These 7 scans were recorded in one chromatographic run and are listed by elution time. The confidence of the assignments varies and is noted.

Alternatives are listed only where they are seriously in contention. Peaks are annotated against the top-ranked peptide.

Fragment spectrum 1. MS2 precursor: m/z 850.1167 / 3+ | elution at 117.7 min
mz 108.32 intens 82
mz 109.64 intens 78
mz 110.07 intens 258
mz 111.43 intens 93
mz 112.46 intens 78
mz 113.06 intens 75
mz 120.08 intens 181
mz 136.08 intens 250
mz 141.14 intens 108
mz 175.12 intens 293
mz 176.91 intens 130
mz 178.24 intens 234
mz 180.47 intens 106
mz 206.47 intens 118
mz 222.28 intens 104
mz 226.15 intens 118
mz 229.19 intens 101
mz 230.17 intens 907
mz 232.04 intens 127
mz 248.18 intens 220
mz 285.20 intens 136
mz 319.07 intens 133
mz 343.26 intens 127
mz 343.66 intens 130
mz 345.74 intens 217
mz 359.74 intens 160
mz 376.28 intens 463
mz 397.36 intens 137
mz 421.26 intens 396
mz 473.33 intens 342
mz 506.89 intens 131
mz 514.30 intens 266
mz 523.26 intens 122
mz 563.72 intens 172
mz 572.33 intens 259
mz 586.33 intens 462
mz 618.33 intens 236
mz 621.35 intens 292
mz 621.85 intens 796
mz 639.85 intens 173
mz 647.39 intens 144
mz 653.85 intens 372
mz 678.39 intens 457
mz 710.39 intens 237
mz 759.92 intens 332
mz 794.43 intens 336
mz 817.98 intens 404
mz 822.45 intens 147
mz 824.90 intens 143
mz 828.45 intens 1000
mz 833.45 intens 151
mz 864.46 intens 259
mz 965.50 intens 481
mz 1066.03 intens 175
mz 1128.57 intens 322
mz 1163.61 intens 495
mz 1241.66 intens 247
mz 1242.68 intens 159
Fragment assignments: 120.08 F immonium, 136.08 Y immonium, 175.12 y1, 230.17 tag ion, 359.74 b2 2+, 421.26 y3, 618.33 b7 2+, 653.85 b8 2+, 710.39 b9 2+, 828.45 prec-CH4SO 3+, 864.46 y8, 965.50 y9, 1128.57 y10, 1241.66 y11, 1242.68 b8-CH4SO
Leading candidate: [TMT6plex]-MK[TMT6plex]PM[Oxidation]EGSALYTGSALDFVR with an M+1 precursor 70%; else [TMT6plex]-M[Oxidation]K[TMT6plex]PMEGSALYTGSALDFVR with an M+1 precursor 15%

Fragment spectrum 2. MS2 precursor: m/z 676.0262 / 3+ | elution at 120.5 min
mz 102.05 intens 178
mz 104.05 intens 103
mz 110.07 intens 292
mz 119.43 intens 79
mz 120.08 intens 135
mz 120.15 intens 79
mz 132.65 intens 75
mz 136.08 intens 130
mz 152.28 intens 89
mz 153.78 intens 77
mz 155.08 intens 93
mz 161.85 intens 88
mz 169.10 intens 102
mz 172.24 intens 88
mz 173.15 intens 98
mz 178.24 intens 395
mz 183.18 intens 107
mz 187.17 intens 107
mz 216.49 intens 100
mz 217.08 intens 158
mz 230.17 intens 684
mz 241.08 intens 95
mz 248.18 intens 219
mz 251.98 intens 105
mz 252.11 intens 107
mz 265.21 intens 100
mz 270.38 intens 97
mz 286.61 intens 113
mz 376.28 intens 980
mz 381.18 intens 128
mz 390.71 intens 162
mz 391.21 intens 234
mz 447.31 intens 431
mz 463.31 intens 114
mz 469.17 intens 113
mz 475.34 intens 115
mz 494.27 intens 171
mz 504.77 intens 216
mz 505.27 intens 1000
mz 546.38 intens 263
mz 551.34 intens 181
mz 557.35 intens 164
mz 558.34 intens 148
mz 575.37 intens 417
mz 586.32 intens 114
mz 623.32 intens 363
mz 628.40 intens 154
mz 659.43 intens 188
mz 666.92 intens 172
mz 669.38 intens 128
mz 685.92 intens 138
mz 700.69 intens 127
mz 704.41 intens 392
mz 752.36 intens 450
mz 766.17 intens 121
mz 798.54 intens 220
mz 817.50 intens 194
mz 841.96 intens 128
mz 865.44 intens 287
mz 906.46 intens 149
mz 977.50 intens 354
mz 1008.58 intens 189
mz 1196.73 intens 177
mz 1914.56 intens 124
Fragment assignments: 102.05 E immonium, 110.07 H immonium, 230.17 tag ion, 376.28 y1, 381.18 b4, 447.31 y2, 494.27 b5, 558.34 y3-NH3, 575.37 y3, 623.32 b6, 704.41 y4, 752.36 b7, 817.50 y5, 865.44 b8
Leading candidate: HATALEELSEQLEQAK[TMT6plex] 99%
Modified residues: a TMT 6/10/11-plex tag on K16
Share of listed intensity explained: 39%
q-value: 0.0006

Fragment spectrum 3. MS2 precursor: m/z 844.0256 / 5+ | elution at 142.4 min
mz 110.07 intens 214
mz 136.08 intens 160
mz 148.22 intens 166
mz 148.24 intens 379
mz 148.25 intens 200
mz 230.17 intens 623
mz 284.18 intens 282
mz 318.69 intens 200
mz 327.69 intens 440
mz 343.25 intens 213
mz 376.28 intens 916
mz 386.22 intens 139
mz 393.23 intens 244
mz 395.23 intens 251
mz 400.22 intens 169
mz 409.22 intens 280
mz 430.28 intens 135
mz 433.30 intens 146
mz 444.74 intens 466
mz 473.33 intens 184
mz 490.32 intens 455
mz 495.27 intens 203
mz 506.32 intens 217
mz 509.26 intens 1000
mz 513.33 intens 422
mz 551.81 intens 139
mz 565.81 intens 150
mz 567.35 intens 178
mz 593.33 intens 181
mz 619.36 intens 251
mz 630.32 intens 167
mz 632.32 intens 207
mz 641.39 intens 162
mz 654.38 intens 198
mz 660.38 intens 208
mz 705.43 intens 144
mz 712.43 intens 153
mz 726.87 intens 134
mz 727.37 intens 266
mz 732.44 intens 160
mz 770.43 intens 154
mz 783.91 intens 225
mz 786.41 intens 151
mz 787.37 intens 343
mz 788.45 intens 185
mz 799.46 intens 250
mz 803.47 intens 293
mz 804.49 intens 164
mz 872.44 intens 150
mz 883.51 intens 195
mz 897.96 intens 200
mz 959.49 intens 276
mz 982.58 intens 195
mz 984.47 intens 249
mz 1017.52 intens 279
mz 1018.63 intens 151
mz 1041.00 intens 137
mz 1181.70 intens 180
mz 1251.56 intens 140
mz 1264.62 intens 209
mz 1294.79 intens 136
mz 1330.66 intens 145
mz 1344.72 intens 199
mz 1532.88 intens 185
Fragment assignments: 110.07 H immonium, 136.08 Y immonium, 230.17 tag ion, 284.18 b3 2+, 318.69 b4-H2O 2+, 327.69 b4 2+, 343.25 b1, 376.28 y1, 400.22 b5-H2O 2+, 409.22 b5 2+, 430.28 b2, 444.74 b6 2+, 509.26 b7 2+, 513.33 y2, 565.81 b8 2+, 567.35 b3, 630.32 b9 2+, 641.39 y3, 654.38 b4, 712.43 y4, 786.41 y11 2+, 799.46 y5, 959.49 y6, 1017.52 b7, 1264.62 b21-NH3 2+, 1330.66 y9
Leading candidate: [TMT6plex]-ISHSYAEIEQTIALDHSEGFSVLQEELC[Carbamidomethyl]SAQHK[TMT6plex] with an M+1 precursor 85%; else [TMT6plex]-ISHSYAEIEQ[Deamidated]TIALDHSEGFSVLQEELC[Carbamidomethyl]SAQHK[TMT6plex] 10%; else [TMT6plex]-ISHSYAEIEQTIALDHSEGFSVLQ[Deamidated]EELC[Carbamidomethyl]SAQHK[TMT6plex] 5%
Modified residues: a TMT 6/10/11-plex tag on the N-terminus, carbamidomethylation on C28 and a TMT 6/10/11-plex tag on K33
Share of listed intensity explained: 50%
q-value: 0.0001

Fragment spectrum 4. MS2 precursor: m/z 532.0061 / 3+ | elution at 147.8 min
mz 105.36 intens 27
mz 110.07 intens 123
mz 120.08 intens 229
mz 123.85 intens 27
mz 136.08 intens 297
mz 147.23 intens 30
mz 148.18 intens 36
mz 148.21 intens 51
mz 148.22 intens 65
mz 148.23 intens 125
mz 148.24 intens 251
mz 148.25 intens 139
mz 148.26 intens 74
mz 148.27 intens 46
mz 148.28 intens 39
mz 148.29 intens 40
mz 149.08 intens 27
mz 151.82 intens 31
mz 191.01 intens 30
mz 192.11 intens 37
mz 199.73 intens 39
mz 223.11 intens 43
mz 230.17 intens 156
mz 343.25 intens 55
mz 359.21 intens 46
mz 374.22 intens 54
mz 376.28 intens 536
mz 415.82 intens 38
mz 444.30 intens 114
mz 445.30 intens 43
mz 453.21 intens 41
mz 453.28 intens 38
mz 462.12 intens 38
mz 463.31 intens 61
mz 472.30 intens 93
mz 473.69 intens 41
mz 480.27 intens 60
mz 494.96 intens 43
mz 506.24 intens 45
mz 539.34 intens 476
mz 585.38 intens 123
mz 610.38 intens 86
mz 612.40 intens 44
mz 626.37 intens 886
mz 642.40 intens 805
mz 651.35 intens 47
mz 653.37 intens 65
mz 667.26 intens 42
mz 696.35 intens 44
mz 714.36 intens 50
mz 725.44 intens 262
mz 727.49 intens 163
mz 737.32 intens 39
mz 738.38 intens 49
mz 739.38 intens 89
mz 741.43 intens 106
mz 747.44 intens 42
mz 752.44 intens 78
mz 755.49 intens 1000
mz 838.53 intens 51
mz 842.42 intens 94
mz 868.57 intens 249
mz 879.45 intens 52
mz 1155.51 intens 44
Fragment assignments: 136.08 Y immonium, 230.17 tag ion, 359.21 b1, 376.28 y1, 444.30 a2, 472.30 b2, 539.34 y2, 585.38 b3, 626.37 y3, 642.40 b4, 725.44 y4, 727.49 a5, 755.49 b5, 838.53 y5, 868.57 b6
Leading candidate: [TMT6plex]-EILGIIVSYK[TMT6plex] with an M+1 precursor 95%
Modified residues: a TMT 6/10/11-plex tag on the N-terminus and a TMT 6/10/11-plex tag on K10
Share of listed intensity explained: 63%
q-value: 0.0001

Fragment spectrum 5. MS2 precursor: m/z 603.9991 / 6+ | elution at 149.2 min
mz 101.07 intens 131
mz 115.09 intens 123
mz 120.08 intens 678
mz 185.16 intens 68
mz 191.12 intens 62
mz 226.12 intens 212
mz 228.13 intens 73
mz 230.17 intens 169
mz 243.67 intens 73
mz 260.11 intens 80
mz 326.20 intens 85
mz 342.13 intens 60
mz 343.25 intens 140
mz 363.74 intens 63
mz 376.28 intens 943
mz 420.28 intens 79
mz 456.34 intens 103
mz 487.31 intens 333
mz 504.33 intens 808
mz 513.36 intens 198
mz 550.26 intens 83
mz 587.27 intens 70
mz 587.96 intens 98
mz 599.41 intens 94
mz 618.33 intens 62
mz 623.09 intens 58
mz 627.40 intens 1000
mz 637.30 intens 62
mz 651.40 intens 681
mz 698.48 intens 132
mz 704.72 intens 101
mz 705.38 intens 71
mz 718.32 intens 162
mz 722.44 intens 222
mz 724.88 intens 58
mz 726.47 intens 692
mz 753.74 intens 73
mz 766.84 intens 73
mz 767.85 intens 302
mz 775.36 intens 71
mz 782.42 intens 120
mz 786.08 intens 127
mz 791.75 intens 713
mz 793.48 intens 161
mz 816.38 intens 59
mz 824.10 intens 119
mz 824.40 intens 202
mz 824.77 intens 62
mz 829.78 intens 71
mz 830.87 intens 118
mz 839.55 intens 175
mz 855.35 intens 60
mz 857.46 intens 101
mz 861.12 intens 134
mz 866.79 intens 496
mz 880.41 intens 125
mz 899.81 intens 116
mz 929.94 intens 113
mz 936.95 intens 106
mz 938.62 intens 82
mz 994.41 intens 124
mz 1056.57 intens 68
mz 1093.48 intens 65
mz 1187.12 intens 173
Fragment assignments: 101.07 Q immonium, 120.08 F immonium, 226.12 int PQ, 228.13 int QV, 230.17 tag ion, 260.11 int VC[Carbamidomethyl], 326.20 y3 2+, 343.25 b1, 376.28 y1, 456.34 b2, 487.31 y2-NH3, 504.33 y2, 513.36 b3, 599.41 a4, 627.40 b4, 651.40 y3, 698.48 a5, 704.72 b17 3+, 722.44 y4, 726.47 b5, 753.74 b18 3+, 791.75 b19 3+, 793.48 y5, 824.10 b20 3+, 839.55 b6, 866.79 b21 3+, 899.81 b22 3+, 938.62 b7, 1056.57 b17 2+, 1187.12 b19 2+
Leading candidate: [TMT6plex]-LLGNVLVC[Carbamidomethyl]VLAHHFGHDFNPQVQAAFQK[TMT6plex] with an M+1 precursor 99%
Modified residues: a TMT 6/10/11-plex tag on the N-terminus, carbamidomethylation on C8 and a TMT 6/10/11-plex tag on K28
Share of listed intensity explained: 73%
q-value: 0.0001

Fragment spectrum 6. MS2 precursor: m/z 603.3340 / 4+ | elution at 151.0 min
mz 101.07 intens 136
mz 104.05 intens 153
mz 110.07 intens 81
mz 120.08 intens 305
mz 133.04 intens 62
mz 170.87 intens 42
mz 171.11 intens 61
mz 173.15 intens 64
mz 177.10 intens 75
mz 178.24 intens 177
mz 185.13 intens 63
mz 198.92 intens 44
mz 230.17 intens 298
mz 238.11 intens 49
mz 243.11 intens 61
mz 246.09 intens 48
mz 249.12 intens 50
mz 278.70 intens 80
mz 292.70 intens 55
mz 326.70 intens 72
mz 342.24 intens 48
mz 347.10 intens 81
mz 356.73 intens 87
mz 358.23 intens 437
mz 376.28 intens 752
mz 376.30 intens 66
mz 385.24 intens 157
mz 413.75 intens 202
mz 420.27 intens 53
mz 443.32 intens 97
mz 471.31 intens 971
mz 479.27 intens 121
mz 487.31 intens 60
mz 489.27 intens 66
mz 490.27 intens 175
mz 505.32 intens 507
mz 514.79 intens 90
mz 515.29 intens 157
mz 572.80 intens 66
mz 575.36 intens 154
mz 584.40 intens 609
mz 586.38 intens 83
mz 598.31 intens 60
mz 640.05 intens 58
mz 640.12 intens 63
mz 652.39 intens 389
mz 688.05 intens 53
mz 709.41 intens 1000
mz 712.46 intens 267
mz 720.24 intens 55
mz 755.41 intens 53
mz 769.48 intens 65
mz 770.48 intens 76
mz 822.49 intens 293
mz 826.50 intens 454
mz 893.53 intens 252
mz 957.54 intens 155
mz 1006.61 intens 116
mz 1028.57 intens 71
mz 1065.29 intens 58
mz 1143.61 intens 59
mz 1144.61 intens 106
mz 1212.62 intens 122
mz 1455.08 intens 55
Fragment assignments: 101.07 Q immonium, 104.05 M immonium, 120.08 F immonium, 133.04 C(cam) immonium, 171.11 int LG, 185.13 int LA, 230.17 tag ion, 243.11 int QGG, 246.09 int GGM, 326.70 y3 2+, 347.10 int ADC[Carbamidomethyl], 358.23 b1, 376.28 y1, 443.32 a2, 471.31 b2, 487.31 y2-H2O, 505.32 y2, 584.40 b3, 652.39 y3, 709.41 y4, 712.46 b4, 769.48 b5, 770.48 b5 13C, 822.49 y5, 826.50 b6, 893.53 y6, 957.54 b7, 1006.61 y7, 1028.57 b8
Leading candidate: [TMT6plex]-QLIQGGMADC[Carbamidomethyl]VLALGFEK[TMT6plex] with an M+2 precursor 99%
Modified residues: a TMT 6/10/11-plex tag on the N-terminus, carbamidomethylation on C10 and a TMT 6/10/11-plex tag on K18
Share of listed intensity explained: 73%
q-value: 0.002

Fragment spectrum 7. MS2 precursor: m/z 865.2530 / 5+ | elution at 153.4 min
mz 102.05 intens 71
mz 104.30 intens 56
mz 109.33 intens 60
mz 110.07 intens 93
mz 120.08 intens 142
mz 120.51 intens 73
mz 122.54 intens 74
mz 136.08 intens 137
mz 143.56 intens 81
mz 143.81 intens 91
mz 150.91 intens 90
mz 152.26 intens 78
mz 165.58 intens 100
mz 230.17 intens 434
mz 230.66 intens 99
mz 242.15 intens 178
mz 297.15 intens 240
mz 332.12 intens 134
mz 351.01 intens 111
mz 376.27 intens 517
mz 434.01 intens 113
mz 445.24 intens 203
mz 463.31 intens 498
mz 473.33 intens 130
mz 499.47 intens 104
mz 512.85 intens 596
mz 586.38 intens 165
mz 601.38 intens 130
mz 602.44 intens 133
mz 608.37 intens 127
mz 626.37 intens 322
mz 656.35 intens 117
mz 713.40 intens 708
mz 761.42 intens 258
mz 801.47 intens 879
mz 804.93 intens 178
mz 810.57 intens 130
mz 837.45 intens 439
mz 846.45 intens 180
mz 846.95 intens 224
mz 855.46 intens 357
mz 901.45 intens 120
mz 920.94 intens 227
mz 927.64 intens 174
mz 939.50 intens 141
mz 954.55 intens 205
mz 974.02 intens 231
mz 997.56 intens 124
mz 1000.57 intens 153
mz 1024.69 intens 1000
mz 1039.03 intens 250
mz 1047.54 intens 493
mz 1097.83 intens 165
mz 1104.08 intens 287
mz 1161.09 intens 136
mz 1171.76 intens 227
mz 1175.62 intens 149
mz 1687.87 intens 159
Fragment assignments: 102.05 E immonium, 110.07 H immonium, 120.08 F immonium, 136.08 Y immonium, 230.17 tag ion, 242.15 int QI, 297.15 int PAQ, 376.27 y1, 463.31 y2, 608.37 y3-H2O, 626.37 y3, 656.35 b11 2+, 713.40 y4, 761.42 b13 2+, 804.93 b14 2+, 846.45 b15-H2O 2+, 846.95 b15-H2O 2+ 13C, 855.46 b15 2+, 939.50 b17 2+, 974.02 b18-H2O 2+, 1000.57 b8, 1047.54 b19 2+, 1104.08 b20 2+, 1161.09 b21 2+
Leading candidate: [TMT6plex]-VMAVDALASSHPLSTPASEINTPAQISEVFDSISYSK[TMT6plex] with an M+1 precursor 90%
Modified residues: a TMT 6/10/11-plex tag on the N-terminus and a TMT 6/10/11-plex tag on K37
Share of listed intensity explained: 48%
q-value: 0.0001

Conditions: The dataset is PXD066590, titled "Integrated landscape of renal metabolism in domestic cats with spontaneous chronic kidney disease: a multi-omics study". In terms of species, the sample is from Felis catus. Recorded for this sample: material: kidney medulla. Proteolytic enzyme: trypsin. Instrument used: Orbitrap Fusion Lumos.